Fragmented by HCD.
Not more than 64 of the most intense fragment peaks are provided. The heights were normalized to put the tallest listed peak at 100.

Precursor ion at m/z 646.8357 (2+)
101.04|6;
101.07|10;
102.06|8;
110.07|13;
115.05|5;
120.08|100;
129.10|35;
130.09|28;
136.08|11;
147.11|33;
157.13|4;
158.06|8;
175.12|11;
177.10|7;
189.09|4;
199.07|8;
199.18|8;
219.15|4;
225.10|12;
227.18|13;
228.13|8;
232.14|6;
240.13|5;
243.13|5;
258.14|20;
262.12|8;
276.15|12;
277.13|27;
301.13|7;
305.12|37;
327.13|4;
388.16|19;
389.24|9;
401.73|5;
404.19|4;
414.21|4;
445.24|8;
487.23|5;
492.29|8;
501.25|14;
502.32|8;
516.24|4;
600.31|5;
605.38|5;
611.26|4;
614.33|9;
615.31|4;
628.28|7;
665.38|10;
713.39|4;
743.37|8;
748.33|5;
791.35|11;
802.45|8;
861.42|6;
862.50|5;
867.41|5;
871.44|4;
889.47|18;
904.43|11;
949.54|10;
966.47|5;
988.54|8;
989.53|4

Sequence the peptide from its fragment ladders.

Precursor m/z = 646.8357, charge = 2+, neutral mass = 1291.657 Da.

y ladder from the C-terminus, baseline water + proton = 19.018:
y1 147.11: +128.09 = K
y2 276.15: +129.04 = E
y3 389.24: +113.09 = L/I
y4 502.32: +113.08 = L/I
y5 665.38: +163.06 = Y
y6 802.45: +137.07 = H
y7 889.47: +87.02 = S
y8 988.54: +99.07 = V
Delta mass, final y ion to intact peptide (MH+): 304.12 = a gap, left open

Reading from the N-terminal end, the b series starts at a proton (1.007):
b1 101.04: +100.03 = G with the terminal +43.01
b2 158.06: +57.02 = G
b3 305.12: +147.06 = F
b4 404.19: +99.07 = V
b6 628.28: +224.09 = tentatively H + S, order unknown
b7 791.35: +163.07 = Y
b8 904.43: +113.08 = L/I
From the final b ion to the full peptide (MH+, water subtracted): 370.22 = a gap, left open

The matched peptide reads (carb)-GGFVSHYLLEK and has a calculated mass of 1291.656 Da. The steps do not tell L from I, so the letters chosen there are not shown by the ladders.

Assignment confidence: near certain
Explained peaks: 147.11 [y1] | 276.15 [y2] | 389.24 [y3] | 502.32 [y4] | 665.38 [y5] | 802.45 [y6] | 401.73 [y6²⁺] | 889.47 [y7] | 445.24 [y7²⁺] | 988.54 [y8] | 101.04 [b1] | 158.06 [b2] | 305.12 [b3] | 404.19 [b4] | 628.28 [b6] | 791.35 [b7] | 904.43 [b8] | 129.10 [y1-H2O] | 130.09 [y1-NH3] | 258.14 [y2-H2O] | 277.13 [a3] | 199.18 [internal LL-CO] | 225.10 [internal SH] | 227.18 [internal LL] | 243.13 [internal LE] | 301.13 [internal HY] | 388.16 [internal SHY] | 414.21 [internal HYL] | 487.23 [internal VSHY] | 501.25 [internal SHYL] | 102.06 [imm E] | 110.07 [imm H] | 120.08 [imm F] | 136.08 [imm Y]